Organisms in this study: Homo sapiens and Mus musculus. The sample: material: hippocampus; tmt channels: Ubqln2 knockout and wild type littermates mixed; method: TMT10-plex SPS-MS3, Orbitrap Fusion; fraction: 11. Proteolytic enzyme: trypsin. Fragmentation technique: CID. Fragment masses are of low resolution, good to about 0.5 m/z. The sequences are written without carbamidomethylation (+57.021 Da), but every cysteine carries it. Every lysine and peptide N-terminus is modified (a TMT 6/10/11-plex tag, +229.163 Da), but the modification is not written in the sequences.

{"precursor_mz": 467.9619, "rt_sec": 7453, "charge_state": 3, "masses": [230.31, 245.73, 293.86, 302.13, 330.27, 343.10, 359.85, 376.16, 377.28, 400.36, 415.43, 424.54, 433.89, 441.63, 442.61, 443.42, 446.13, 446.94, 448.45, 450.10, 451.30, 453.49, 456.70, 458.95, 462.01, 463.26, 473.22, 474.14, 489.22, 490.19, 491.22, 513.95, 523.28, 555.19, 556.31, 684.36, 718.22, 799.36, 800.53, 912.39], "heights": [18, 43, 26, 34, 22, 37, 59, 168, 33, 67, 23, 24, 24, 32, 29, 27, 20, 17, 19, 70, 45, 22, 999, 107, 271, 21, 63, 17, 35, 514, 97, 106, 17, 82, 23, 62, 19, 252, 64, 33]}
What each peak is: 376.16 y1 +K; 490.19 y2 +N; 245.73 y2 2+; 302.13 y3 2+ +I; 718.22 y4 +D; 359.85 y4 2+; 343.10 b1 +L; 555.19 b3 +LV; 684.36 b4 +E; 799.36 b5 +D; 400.36 b5 2+; 912.39 b6 +I; 456.70 b6 2+; 513.95 b7 2+ +N; 473.22 y2-NH3; 462.01 p-H2O 3+; 377.28 y1 M+1; 474.14 y2-NH3 M+1; 491.22 y2 M+1; 556.31 b3 M+1; 800.53 b5 M+1
Sequence: LLVEDINK
Estimated confidence: 50%
Other possibilities: LLVEDLNK, 50%
These differ only by I and L, which have the same mass.